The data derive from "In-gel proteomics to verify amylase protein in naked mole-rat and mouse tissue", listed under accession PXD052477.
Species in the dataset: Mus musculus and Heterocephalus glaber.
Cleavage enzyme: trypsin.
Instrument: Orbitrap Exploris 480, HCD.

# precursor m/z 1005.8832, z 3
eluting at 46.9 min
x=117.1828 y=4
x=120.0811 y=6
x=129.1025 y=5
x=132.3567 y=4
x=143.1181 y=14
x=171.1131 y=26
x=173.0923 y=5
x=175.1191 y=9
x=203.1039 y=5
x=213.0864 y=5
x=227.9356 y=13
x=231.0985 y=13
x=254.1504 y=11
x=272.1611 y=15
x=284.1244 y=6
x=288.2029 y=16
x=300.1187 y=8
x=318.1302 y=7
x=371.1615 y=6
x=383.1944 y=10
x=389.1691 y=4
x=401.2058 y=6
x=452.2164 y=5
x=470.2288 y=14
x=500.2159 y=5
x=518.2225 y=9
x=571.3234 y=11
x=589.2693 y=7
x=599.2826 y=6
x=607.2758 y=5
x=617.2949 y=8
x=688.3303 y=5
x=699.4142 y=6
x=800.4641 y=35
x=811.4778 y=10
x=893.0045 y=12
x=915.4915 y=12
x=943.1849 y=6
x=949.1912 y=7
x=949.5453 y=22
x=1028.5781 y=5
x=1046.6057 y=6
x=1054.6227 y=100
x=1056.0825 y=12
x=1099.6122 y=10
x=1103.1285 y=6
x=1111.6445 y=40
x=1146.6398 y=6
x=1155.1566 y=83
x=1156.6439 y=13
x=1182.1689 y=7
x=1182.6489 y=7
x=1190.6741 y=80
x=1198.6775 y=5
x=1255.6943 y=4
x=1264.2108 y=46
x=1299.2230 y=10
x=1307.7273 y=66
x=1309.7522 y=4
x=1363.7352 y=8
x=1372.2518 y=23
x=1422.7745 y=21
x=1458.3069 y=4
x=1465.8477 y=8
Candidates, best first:
* VATESFASDPILYRPVAVALDTKGPEIR | high
Modifications: none
Elemental formula: C136H219N35O42
Theoretical neutral mass: 3014.6077 Da
Mass error: +6.7 ppm
Matched intensity: 50%
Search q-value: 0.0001
Ion assignments: 175.1191 = y1 +R; 288.2029 = y2 +I; 571.3234 = y5 +GPE; 699.4142 = y6 +K; 800.4641 = y7 +T; 915.4915 = y8 +D; 1028.5781 = y9 +L; 1099.6122 = y10 +A; 1198.6775 = y11 +V; 1465.8477 = y14 +PVA; 811.4778 = y15²⁺ +R; 893.0045 = y16²⁺ +Y; 949.5453 = y17²⁺ +L; 1054.6227 = y19²⁺ +PI; 171.1131 = b2 +VA; 272.1611 = b3 +T; 401.2058 = b4 +E; 1103.1285 = y20-H2O²⁺; 1146.6398 = y21-H2O²⁺; 1182.1689 = y22-H2O²⁺; 1182.6489 = y22-NH3²⁺; 1255.6943 = y23-H2O²⁺; 1299.2230 = y24-H2O²⁺; 1363.7352 = y25-H2O²⁺; 254.1504 = b3-H2O; 383.1944 = b4-H2O; 470.2288 = b5-H2O; 617.2949 = b6-H2O; 688.3303 = b7-H2O; 143.1181 = a2; 173.0923 = internal-AT; 203.1039 = internal-TE-CO; 213.0864 = internal-DP; 231.0985 = internal-TE; 284.1244 = internal-GPE; 300.1187 = internal-SDP; 318.1302 = internal-TES; 389.1691 = internal-ATES; 120.0811 = imm F